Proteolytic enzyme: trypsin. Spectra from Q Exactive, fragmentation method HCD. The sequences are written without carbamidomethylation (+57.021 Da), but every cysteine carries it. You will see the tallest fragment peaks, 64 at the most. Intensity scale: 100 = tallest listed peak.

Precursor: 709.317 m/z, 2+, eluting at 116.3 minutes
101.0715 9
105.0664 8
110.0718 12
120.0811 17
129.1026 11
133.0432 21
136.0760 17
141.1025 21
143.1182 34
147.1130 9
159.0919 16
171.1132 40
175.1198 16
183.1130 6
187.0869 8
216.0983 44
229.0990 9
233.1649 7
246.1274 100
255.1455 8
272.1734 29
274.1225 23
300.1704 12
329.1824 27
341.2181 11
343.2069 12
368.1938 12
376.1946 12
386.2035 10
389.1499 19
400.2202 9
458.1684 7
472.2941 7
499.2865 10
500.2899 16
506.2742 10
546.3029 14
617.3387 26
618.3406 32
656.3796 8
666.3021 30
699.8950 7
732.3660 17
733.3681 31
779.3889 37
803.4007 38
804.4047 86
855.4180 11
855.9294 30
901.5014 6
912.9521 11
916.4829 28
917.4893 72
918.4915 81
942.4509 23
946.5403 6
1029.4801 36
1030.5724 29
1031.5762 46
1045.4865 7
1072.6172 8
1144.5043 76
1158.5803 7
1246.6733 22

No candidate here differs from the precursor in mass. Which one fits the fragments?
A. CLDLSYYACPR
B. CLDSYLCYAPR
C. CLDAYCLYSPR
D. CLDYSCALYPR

B

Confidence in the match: 0.99
Fragment assignments: 175.1198 y1 | 272.1734 y2 | 343.2069 y3 | 506.2742 y4 | 666.3021 y5 | 779.3889 y6 | 942.4509 y7 | 1029.4801 y8 | 1144.5043 y9 | 274.1225 b2 | 389.1499 b3 | 255.1455 y2-NH3 | 458.1684 b4-H2O | 133.0432 a1 | 246.1274 a2 | 136.0760 imm. Y